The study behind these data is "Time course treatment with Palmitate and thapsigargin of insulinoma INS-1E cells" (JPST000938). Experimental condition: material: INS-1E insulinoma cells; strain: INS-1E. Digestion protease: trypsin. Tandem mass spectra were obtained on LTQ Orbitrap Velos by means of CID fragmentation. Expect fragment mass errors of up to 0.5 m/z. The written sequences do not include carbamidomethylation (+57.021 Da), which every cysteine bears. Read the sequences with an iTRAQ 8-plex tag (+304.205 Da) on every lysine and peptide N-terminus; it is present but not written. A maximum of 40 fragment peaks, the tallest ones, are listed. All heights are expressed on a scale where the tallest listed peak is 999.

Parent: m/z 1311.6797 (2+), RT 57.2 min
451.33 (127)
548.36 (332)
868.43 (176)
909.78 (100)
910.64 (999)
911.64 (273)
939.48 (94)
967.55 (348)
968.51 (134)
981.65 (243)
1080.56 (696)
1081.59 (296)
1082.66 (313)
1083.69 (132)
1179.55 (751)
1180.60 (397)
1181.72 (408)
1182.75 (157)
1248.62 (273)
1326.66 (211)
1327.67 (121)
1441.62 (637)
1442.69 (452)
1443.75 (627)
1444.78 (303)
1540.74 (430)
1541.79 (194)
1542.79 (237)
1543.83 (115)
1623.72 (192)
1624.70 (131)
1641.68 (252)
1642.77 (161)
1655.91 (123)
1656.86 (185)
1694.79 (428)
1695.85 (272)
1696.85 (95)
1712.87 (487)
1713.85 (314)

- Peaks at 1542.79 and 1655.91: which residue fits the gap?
  Measured gap 113.12 versus residue mass 113.08: a match to leucine or isoleucine (L/I).

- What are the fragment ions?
  y1 +K = 451.33, y5 = 910.64, y6 +A = 981.65, y7 +T = 1082.66, y8 +V = 1181.72, y10 +FD = 1443.75, y11 +V = 1542.79, y12 +L = 1655.91, b3 +GAD = 548.36, b5 +CC = 868.43, b6 +V = 967.55, b7 +L = 1080.56, b8 +V = 1179.55, b9 +F = 1326.66, b10 +D = 1441.62, b11 +V = 1540.74, b12 +T = 1641.68, b13 +A = 1712.87, b12-H2O = 1623.72, b13-H2O = 1694.79, a6 = 939.48, y5 iso1 = 911.64, b6 iso1 = 968.51, b7 iso1 = 1081.59, y7 iso1 = 1083.69, b8 iso1 = 1180.60, y8 iso1 = 1182.75, b9 iso1 = 1327.67, b10 iso1 = 1442.69, y10 iso1 = 1444.78, b11 iso1 = 1541.79, y11 iso1 = 1543.83, b12-H2O iso1 = 1624.70, b12 iso1 = 1642.77, b13-H2O iso1 = 1695.85, b13 iso1 = 1713.85

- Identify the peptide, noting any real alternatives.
  GADCCVLVFDVTAPNTFK
Posterior probability: 0.99

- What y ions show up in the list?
  y1, y5, y6, y7, y8, y10, y11 and y12.

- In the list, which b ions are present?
  b3, b5, b6, b7, b8, b9, b10, b11, b12 and b13.